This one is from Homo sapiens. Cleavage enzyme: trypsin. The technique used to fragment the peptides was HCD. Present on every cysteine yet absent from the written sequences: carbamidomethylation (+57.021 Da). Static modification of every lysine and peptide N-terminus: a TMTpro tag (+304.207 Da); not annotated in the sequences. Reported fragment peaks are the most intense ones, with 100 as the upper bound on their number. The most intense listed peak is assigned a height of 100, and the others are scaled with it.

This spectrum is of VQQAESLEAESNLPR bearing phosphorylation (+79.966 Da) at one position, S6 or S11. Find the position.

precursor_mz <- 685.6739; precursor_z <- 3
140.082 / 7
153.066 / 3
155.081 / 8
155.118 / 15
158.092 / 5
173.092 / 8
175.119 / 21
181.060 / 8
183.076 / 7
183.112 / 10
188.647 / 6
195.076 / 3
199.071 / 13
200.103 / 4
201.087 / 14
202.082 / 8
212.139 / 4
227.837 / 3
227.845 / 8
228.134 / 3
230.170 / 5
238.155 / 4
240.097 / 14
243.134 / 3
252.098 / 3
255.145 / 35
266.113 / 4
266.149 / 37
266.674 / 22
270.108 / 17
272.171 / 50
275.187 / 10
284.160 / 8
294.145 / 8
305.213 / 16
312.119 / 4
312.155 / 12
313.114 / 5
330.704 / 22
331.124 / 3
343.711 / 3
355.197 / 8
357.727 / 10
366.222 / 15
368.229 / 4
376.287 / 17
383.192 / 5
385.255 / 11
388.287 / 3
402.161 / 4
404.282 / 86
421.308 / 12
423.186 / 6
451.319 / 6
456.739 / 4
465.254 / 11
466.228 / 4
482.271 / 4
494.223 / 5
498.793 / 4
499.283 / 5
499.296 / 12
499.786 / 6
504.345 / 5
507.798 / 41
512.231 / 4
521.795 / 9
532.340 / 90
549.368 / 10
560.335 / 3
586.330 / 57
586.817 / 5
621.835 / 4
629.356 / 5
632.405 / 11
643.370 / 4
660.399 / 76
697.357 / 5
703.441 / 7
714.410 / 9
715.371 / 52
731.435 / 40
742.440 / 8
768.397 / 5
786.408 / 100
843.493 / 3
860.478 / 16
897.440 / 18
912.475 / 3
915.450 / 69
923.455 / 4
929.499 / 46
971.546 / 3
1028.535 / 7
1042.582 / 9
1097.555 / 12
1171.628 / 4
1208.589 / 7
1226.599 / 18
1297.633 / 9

The assignment to S6 agrees with y5 at 586.330, y7 at 786.408 and y8 at 915.450, while the assignment to S11 does not. The modification lies on S6, hence VQQAES(ph)LEAESNLPR.

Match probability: 0.99
Assigned peaks: 786.408: y7 | 532.340: b2 | 404.282: b1 | 660.399: b3 | 915.450: y8 | 586.330: y5 | 715.371: y6 | 272.171: y2 | 929.499: b6-98 | 731.435: b4 | 255.145: y2-17 | 175.119: y1 | 1226.599: y11-98 | 897.440: y8-18 | 376.287: a1 | 860.478: b5 | 305.213: cleaved tag | 201.087: int. AE | 1097.555: y10-98 | 499.296: y4 | 632.405: a3 | 385.255: y3 | 714.410: b4-17 | 1042.582: b7-98 | 1297.633: y12-98 | 202.082: int. SN | 173.092: int. AE-28 | 703.441: a4 | 1028.535: y9 | 183.076: int. AE-18 | 697.357: y6-18 | 504.345: a2 | 313.114: int. ESN-18 | 768.397: y7-18 | 158.092: y1-17 | 368.229: y3-17 | 1171.628: b8-98 | 402.161: int. AESN | 200.103: int. QA | 482.271: y4-17 | 643.370: b3-17 | 243.134: int. LE | 331.124: int. ESN | 228.134: int. NL